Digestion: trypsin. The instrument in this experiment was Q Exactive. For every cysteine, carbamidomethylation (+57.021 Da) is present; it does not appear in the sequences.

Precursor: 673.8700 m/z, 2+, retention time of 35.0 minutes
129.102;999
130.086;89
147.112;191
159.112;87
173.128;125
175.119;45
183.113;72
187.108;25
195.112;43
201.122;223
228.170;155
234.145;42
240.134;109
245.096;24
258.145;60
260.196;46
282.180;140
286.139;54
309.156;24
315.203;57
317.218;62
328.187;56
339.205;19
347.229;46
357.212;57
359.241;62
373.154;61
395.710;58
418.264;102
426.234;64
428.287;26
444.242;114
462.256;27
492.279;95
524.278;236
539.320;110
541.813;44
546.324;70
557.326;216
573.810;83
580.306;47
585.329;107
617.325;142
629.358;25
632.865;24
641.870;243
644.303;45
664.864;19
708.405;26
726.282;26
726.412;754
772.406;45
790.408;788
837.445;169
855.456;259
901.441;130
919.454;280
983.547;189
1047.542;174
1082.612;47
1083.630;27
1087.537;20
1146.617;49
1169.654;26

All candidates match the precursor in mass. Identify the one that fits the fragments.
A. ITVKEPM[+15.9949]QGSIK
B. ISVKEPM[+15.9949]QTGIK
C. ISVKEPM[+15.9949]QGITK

Option B: ISVKEPM[+15.9949]QTGIK. In terms of matched b and y ions, the counts are 5 for A, 17 for B and 14 for C.

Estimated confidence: 99%
Peak identities: y1-H2O = 129.10; y1-NH3 = 130.09; y1 = 147.11; SV-CO internal = 159.11; a2 = 173.13; b2-H2O = 183.11; SV internal = 187.11; b2 = 201.12; VK internal = 228.17; KE-H2O internal = 240.13; PM[+15.9949] internal = 245.10; KE internal = 258.15; y2 = 260.20; b3-H2O = 282.18; SVK internal = 315.20; y3 = 317.22; VKE internal = 357.21; PM[+15.9949]Q internal = 373.15; y7++ = 395.71; y4 = 418.26; b4 = 428.29; SVKE internal = 444.24; y9-CH4SO++ = 492.28; y9++ = 524.28; b5-H2O = 539.32; y10-CH4SO++ = 541.81; y5 = 546.32; b5 = 557.33; y10++ = 573.81; y11-CH4SO++ = 585.33; y11++ = 617.33; y6-CH4SO = 629.36; precursor-CH4SO++ = 641.87; PM[+15.9949]QTGI internal = 644.30; precursor-H2O++ = 664.86; y7-CH4SO = 726.41; y7-H2O = 772.41; y7 = 790.41; y8-CH4SO = 855.46; y8-H2O = 901.44; y8 = 919.45; y9-CH4SO = 983.55; y9 = 1047.54; y10-CH4SO = 1082.61; b10 = 1087.54; y10 = 1146.62; y11-CH4SO = 1169.65